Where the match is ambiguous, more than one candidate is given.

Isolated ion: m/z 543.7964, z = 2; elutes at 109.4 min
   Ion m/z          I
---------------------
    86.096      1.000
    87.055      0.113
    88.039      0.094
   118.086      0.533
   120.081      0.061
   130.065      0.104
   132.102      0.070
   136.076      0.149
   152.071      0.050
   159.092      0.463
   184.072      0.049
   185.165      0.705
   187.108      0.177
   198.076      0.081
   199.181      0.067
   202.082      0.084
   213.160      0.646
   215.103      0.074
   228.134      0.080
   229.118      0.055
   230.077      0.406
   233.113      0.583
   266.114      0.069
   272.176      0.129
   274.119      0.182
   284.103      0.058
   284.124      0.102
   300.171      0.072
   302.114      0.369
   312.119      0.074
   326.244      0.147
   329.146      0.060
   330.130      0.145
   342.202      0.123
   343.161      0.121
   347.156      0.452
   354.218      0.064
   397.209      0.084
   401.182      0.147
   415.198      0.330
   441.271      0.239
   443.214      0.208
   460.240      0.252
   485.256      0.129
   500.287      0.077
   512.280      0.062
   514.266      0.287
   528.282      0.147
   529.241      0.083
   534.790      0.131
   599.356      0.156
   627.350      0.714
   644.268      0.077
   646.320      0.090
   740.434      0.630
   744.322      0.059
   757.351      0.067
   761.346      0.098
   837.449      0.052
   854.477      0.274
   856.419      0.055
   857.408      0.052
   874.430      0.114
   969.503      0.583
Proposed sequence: VLIDWINDV
Reliability: about even
Close rivals: VLLDWINDV [about even]
Interpreted peaks (first sequence):
ion	m/z
imm(L/I)	86.096
imm(N)	87.055
imm(D)	88.039
y1	118.086
imm(W)	159.092
a2	185.165
internal ND-CO	202.082
b2	213.160
y2-H2O	215.103
internal IN	228.134
internal ID	229.118
internal ND	230.077
y2	233.113
internal WI-CO	272.176
internal DW-CO	274.119
internal WI	300.171
internal DW	302.114
b3	326.244
y3-H2O	329.146
y3-NH3	330.130
internal LID	342.202
internal IND	343.161
y3	347.156
internal IDW	415.198
b4	441.271
y4-NH3	443.214
y4	460.240
internal LIDW	528.282
internal DWIN	529.241
prec-H2O^2	534.790
a5	599.356
b5	627.350
y5	646.320
b6	740.434
y6-NH3	744.322
y6	761.346
b7-NH3	837.449
b7	854.477
y7-H2O	856.419
y7-NH3	857.408
y7	874.430
b8	969.503

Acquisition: Material from Homo sapiens was analysed. HLA-I complexes from SK-N-MC/HLA-A*02:01 cells were immunoprecipitated (bb7.2 then w6/32) and acid-eluted. Peptides were fractionated on monolithic C18 RP-HPLC into pools, then analysed label-free on an Orbitrap Fusion. Sample conditions: run type: fraction series; strain: SK-N-MC expressing HLA-A*02:01; material: cells; health: Ewing sarcoma; treatment: interferon gamma; dose: 100 IU/mL; time: 24 h; extract: HLA class I peptides (bb7.2 immunoprecipitation); fraction: 8. There was no protease digestion in this experiment. How were the spectra acquired? On Orbitrap Fusion, using HCD.